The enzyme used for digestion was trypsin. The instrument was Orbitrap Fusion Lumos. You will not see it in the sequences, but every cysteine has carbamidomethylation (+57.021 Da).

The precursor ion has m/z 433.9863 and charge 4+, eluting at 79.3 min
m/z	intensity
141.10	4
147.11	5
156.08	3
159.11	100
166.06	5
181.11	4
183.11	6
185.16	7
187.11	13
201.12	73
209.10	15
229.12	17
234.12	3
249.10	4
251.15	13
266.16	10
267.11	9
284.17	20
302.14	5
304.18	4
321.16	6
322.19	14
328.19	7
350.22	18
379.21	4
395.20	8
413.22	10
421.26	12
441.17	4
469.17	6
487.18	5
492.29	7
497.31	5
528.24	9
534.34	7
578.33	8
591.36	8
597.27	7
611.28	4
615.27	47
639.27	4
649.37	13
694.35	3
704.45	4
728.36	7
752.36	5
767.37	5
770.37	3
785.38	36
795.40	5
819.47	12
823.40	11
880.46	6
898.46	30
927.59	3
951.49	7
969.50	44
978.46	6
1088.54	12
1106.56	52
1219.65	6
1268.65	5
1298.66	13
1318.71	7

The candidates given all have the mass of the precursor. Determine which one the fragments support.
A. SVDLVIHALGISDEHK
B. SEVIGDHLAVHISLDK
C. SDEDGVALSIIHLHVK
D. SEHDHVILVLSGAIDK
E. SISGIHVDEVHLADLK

A = SVDLVIHALGISDEHK. Match counts for b and y ions: 14 for A, 1 for B, 1 for C, 2 for D and 2 for E.

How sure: 99%
Matched peaks:
  147.11 y(1)
  284.17 y(2)
  413.22 y(3)
  528.24 y(4)
  615.27 y(5)
  728.36 y(6)
  785.38 y(7)
  898.46 y(8)
  969.50 y(9)
  1106.56 y(10)
  1219.65 y(11)
  1318.71 y(12)
  187.11 b(2)
  302.14 b(3)
  266.16 y(2)-H2O
  395.20 y(3)-H2O
  597.27 y(5)-H2O
  767.37 y(7)-H2O
  880.46 y(8)-H2O
  951.49 y(9)-H2O
  1088.54 y(10)-H2O
  159.11 a(2)
  181.11 internal-HA-CO
  183.11 internal-IS-H2O
  201.12 internal-IS
  209.10 internal-HA
  229.12 internal-DL
  249.10 internal-EH-H2O
  251.15 internal-IH
  267.11 internal-EH
  322.19 internal-IHA
  328.19 internal-VDL
  350.22 internal-VIH
  379.21 internal-HALG
  421.26 internal-VIHA
  469.17 internal-SDEH